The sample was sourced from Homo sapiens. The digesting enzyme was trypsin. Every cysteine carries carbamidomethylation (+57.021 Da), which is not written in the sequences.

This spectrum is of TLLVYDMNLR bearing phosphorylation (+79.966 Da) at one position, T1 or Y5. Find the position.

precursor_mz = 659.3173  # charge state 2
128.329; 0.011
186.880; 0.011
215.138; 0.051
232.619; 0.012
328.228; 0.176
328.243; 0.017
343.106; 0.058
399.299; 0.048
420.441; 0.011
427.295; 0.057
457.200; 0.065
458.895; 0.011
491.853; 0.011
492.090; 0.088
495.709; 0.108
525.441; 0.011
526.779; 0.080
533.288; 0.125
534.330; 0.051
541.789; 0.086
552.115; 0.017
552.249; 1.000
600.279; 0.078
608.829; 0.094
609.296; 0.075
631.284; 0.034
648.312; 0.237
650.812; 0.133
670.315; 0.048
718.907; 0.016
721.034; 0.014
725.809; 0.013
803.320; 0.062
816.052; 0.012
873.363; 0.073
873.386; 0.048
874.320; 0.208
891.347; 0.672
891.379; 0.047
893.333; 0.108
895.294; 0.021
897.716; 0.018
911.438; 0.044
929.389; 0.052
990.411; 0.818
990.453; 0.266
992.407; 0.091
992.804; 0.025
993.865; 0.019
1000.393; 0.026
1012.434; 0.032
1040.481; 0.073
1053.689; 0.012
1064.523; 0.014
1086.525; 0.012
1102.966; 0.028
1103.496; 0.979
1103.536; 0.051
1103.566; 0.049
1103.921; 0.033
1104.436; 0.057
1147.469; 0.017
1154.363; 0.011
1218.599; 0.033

The modification is on Y5: TLLVY[+79.9663]DMNLR. Compatible with y8++ at 552.249, y7 at 990.411 and y8 at 1103.496: Y5. Not compatible: T1.

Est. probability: 99%
Ion assignments: 552.249 -> y8++, 1103.496 -> y8, 990.411 -> y7, 891.347 -> y6, 648.312 -> y5, 874.320 -> y6-NH3, 328.228 -> b3, 650.812 -> p-NH3++, 533.288 -> y4, 495.709 -> y7++, 600.279 -> y9-NH3++, 343.106 -> VY[+79.9663] internal, 427.295 -> b4, 215.138 -> b2, 670.315 -> b5, 399.299 -> a4, 631.284 -> y5-NH3, 1012.434 -> b8-H2O